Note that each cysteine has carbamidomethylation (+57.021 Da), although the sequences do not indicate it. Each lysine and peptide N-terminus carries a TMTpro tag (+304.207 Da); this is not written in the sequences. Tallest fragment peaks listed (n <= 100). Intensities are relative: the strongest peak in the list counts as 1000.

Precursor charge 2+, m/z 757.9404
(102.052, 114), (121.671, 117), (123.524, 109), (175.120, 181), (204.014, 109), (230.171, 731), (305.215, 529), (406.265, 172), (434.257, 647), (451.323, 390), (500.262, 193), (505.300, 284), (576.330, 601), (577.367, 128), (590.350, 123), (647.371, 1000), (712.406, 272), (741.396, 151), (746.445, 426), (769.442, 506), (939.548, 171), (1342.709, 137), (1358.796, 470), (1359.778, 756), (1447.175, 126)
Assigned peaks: whole tag (305.22), a(1) (406.27), b(1) (434.26), y(1) (451.32), b(2) (505.30), b(3) (576.33), b(4) (647.37), y(4) (712.41), b(5) (746.45), y(5) (769.44), y(7) (939.55)
Best hit: EAAAVGSSSK
Match probability: 0.99
Chemical formula: C52[13C]14H113N13[15N]4O22; Calculated monoisotopic mass: 1513.8597 Da; Precursor mass error: +4.3 ppm; Matched intensity: 59%; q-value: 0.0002; Source protein: Symplekin (Sympk, Q80X82); Organism: Mus musculus; Stretches of unproven order: none

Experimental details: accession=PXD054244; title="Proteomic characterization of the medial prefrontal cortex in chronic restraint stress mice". Sample organism: Mus musculus. Sample conditions: material: medial prefrontal cortex. Digestion protease: trypsin. Spectra were acquired on Orbitrap Fusion Lumos.